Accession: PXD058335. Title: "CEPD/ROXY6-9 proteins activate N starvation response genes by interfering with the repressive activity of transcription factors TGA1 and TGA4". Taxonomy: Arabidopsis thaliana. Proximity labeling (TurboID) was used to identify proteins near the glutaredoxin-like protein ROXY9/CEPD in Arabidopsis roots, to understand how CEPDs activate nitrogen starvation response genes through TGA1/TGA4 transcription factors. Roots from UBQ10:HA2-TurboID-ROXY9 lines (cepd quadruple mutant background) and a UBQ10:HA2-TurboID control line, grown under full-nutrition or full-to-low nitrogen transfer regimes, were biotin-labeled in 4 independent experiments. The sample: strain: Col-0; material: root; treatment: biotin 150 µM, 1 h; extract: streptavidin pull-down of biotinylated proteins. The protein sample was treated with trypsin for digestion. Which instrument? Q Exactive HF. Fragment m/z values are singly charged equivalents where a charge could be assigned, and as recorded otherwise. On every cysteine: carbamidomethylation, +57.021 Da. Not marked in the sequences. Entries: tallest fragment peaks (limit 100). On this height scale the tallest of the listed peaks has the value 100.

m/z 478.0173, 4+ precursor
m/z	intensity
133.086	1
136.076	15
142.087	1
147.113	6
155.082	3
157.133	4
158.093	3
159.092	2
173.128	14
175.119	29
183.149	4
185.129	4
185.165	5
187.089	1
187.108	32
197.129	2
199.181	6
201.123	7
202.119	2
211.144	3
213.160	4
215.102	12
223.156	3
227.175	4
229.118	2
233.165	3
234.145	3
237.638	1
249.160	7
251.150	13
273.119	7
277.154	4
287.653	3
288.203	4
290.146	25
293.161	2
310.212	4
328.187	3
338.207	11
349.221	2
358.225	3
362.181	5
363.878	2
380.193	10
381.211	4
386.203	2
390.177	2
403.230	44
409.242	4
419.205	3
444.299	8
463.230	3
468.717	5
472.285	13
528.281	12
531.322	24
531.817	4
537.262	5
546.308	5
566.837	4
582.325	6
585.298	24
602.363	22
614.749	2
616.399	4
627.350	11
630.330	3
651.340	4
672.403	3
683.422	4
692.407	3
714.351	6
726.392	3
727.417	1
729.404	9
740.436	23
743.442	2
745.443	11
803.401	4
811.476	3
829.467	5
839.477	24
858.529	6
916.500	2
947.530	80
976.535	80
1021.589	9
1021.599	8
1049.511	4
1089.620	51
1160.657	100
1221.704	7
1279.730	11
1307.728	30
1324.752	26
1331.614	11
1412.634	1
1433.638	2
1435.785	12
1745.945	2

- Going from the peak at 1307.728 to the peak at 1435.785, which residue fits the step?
  The gap is 128.057, which matches glutamine (Q), residue mass 128.059.

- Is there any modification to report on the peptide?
  No, none to report.

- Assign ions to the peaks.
  157.133 internal-LA-CO; 158.093 y1-NH3; 175.119 y1; 183.149 internal-PL-CO; 185.129 internal-LA; 199.181 internal-LL-CO; 201.123 internal-LD-CO; 202.119 y3^2+; 211.144 internal-PL; 223.156 internal-LH-CO; 227.175 internal-LL; 229.118 internal-LD; 237.638 y4^2+; 251.150 internal-LH; 273.119 y2-NH3; 290.146 y2; 363.878 b9^3+; 386.203 y3-NH3; 403.230 y3; 419.205 b3; 585.298 y5-NH3; 726.392 b6; 803.401 y7-NH3; 839.477 b7; 976.535 b8; 1089.620 b9; 1160.657 b10; 1279.730 a11; 1307.728 b11; 1435.785 b12

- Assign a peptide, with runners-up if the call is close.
  - FDRPPLLHLAFQALDR [99%]

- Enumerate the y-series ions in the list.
  y1, y2, y3 and y4.